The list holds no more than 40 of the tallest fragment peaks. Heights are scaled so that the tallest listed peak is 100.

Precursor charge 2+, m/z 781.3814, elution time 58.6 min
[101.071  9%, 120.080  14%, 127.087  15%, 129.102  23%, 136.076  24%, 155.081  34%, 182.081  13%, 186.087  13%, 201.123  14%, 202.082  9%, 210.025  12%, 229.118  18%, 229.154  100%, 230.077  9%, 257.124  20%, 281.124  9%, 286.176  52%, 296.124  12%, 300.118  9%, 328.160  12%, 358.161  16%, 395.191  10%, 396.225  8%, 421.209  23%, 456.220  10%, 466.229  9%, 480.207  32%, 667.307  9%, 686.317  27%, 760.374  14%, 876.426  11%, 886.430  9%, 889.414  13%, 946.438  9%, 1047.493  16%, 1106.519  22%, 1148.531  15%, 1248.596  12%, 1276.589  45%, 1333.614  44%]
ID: RVGNGFEEGTTQGPL
Reliability: almost certain, 99%
Other contenders: none close
Theoretical neutral mass: 1560.7532 Da
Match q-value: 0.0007
Organism: Homo sapiens
Observed mass: 1560.748 Da
Assignments: 101.071 = immonium Q | 120.080 = immonium F | 127.087 = int GP-CO | 155.081 = int GP | 186.087 = int QG | 229.154 = y2 | 286.176 = y3 | 328.160 = int VGNG | 396.225 = y4-H2O | 667.307 = b13 2+ | 760.374 = b7 | 889.414 = b8 | 946.438 = b9 | 1148.531 = b11 | 1248.596 = a12 | 1276.589 = b12 | 1333.614 = b13

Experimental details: Species sampled: Homo sapiens. Sample conditions: material: prefrontal cortex, sarkosyl-insoluble filament extract; clinical group: FTLD-TDP type C; extract: sarkosyl-insoluble, chymotrypsin digest; fraction: 1. Digestion was done with chymotrypsin. Instrument: Q Exactive Plus, HCD.